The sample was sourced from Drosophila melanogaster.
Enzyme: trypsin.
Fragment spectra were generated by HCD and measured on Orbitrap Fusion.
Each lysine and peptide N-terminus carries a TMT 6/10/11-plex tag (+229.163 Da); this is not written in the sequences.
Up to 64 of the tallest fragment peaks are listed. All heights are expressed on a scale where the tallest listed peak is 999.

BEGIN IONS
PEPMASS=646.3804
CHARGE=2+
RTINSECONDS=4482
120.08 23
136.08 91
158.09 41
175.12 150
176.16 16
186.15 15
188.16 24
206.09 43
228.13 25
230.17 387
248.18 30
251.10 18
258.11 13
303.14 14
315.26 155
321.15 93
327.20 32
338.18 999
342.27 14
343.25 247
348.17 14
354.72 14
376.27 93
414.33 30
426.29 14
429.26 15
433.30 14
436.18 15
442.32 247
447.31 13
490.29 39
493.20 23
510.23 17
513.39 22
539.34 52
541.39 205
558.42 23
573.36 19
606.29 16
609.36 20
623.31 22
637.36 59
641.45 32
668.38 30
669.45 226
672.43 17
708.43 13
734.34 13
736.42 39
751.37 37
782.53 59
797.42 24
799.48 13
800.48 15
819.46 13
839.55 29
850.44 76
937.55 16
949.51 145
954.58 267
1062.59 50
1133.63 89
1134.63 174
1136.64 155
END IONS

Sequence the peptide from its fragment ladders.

A neutral mass of 1290.746 Da follows from the precursor at m/z 646.3804 with charge 2+.

y series, read from the C-terminus, beginning at water plus a proton (19.018):
y1 175.12: +156.10 = R
y2 338.18: +163.06 = Y
y4 510.23: +172.05 = a gap, perhaps D + G
y5 623.31: +113.08 = L/I
y6 751.37: +128.06 = Q
y7 850.44: +99.07 = V
y8 949.51: +99.07 = V
Difference between MH+ and the last y ion: 342.24 = L/I with the terminal +229.16

Stepping through the b ions from the N-terminus, beginning from a proton (1.007):
b1 343.25: +342.24 = L/I with the terminal +229.16
b2 442.32: +99.07 = V
b3 541.39: +99.07 = V
b4 669.45: +128.06 = Q
b5 782.53: +113.08 = L/I
b6 839.55: +57.02 = G
b7 954.58: +115.03 = D
MH+ less water exceeds the last b ion by 319.16, corresponding to a gap, perhaps R + Y

The peptide that matches is IVVQIGDYR, with a calculated mass of 1290.750 Da. Caveat: nothing in these steps tells L from I.

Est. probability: 0.99
Identified fragments: [(136.08, "imm(Y)"), (158.09, "y1-NH3"), (175.12, "y1"), (228.13, "int. VQ"), (230.17, "intact tag"), (315.26, "a1"), (321.15, "y2-NH3"), (327.20, "int. VVQ"), (338.18, "y2"), (343.25, "b1"), (414.33, "a2"), (436.18, "y3-NH3"), (442.32, "b2"), (493.20, "y4-NH3"), (510.23, "y4"), (513.39, "a3"), (541.39, "b3"), (606.29, "y5-NH3"), (623.31, "y5"), (641.45, "a4"), (669.45, "b4"), (734.34, "y6-NH3"), (751.37, "y6"), (782.53, "b5"), (839.55, "b6"), (850.44, "y7"), (937.55, "b7-NH3"), (949.51, "y8"), (954.58, "b7")]